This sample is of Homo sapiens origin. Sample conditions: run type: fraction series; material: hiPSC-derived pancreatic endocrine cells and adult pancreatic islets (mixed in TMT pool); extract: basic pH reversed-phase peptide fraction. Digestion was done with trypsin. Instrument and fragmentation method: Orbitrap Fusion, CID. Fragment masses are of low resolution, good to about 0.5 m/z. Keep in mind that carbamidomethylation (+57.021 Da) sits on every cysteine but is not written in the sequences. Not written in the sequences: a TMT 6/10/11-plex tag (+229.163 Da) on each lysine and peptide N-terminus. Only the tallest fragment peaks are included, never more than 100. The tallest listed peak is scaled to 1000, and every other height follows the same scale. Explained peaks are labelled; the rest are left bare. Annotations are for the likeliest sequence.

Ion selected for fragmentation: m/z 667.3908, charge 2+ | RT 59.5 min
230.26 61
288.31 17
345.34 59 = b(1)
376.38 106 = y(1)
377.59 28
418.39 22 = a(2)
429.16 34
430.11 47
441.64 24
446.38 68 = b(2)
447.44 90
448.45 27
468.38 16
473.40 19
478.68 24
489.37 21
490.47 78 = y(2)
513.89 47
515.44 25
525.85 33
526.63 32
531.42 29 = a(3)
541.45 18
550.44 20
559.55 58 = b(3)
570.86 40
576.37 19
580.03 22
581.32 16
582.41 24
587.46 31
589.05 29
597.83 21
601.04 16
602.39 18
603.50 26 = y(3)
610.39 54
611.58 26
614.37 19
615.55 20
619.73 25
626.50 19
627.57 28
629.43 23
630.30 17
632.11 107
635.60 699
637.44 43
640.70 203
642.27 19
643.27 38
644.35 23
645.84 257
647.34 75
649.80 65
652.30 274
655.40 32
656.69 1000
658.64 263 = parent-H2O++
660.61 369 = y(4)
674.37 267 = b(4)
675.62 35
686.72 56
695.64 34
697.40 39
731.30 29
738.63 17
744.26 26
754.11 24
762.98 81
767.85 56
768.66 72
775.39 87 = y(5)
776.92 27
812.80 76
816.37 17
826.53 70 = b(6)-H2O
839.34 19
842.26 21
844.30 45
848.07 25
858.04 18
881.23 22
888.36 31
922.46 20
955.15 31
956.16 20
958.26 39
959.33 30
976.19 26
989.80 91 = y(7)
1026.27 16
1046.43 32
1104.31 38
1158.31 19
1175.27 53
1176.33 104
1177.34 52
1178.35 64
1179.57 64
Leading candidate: DTIN(deam)GLNK (confidence 0.99)
Chemical formula: C52[13C]8H102N12[15N]2O19; Monoisotopic mass: 1332.7655 Da; Mass error: +1.2 ppm; Explained intensity: 23%; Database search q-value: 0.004; Organism: Homo sapiens; Observed mass: 1332.767 Da; Order taken from the database: none